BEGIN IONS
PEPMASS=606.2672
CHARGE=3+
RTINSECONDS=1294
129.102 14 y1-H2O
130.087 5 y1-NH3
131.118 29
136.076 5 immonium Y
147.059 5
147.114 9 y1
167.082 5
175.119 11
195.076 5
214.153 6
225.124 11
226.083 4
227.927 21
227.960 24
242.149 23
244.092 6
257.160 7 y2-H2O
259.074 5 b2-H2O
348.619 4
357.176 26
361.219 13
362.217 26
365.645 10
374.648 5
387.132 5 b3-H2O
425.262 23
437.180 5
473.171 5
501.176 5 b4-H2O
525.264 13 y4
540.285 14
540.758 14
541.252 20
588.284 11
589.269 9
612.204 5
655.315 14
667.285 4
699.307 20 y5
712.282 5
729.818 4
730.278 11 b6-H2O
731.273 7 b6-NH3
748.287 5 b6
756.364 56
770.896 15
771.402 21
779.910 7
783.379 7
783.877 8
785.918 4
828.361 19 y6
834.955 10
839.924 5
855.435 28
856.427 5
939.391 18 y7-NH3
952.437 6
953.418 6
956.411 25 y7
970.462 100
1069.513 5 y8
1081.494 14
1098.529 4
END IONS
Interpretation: EM[+15.9949]QNQTLQEC[+71.0371]YSQK
Reliability: about even, 40%

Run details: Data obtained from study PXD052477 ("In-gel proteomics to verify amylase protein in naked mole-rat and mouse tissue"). Species in the dataset: Mus musculus and Heterocephalus glaber. Sample details: extract: in-gel tryptic digest. Digest: trypsin. The instrument was Orbitrap Exploris 480, and the fragmentation method was HCD.